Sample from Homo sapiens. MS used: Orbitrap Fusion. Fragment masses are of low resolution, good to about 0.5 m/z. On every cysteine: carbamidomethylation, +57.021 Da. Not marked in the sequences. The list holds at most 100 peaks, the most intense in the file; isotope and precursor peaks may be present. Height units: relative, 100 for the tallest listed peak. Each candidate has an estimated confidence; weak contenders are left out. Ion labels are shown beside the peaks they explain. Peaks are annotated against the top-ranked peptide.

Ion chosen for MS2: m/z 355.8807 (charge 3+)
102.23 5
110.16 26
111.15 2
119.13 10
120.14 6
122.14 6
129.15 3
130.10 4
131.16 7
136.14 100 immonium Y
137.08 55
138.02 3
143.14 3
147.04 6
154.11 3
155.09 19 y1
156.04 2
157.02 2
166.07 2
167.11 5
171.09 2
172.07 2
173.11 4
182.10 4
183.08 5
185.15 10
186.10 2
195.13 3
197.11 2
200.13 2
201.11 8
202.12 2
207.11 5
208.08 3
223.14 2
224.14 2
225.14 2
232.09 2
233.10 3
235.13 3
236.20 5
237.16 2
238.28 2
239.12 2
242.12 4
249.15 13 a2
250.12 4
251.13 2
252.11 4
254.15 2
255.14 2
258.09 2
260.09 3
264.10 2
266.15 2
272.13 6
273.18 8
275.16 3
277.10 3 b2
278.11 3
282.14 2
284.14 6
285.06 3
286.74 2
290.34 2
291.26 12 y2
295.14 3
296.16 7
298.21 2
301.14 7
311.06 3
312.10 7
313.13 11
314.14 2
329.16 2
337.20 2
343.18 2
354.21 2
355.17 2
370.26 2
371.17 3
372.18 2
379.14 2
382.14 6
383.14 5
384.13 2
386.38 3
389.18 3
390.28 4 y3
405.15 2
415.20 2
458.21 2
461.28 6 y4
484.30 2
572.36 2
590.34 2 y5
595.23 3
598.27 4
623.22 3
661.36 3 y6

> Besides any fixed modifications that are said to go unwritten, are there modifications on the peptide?
Yep: a heavy SILAC label on K8 and a heavy SILAC label on K9.

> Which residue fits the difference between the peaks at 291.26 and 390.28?
The gap equals 99.02 and corresponds to valine (V), which has a residue mass of 99.07.

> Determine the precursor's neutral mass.
Computed: 1064.620 Da. Method: (m/z − 1.00728) × 3.

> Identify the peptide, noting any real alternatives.
YLQAEAVK[+8.0142]K[+8.0142], 99%

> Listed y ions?
y1, y2, y3, y4, y5 and y6.